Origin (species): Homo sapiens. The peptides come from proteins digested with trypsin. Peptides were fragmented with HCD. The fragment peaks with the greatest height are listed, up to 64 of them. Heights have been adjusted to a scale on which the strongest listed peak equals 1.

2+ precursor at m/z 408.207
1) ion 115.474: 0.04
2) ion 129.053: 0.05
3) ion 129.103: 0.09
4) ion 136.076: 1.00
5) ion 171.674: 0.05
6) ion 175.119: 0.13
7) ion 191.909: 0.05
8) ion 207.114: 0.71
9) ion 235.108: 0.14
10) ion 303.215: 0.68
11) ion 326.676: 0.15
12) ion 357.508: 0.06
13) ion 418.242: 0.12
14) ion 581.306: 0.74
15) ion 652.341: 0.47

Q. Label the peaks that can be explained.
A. 175.119: y1; 303.215: y2; 418.242: y3; 581.306: y4; 652.341: y5; 326.676: y5++; 235.108: b2; 207.114: a2; 136.076: imm. Y

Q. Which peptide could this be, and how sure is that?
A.
1. YAYDKR 99%

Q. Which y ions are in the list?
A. y1, y2, y3, y4 and y5.

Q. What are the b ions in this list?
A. b2.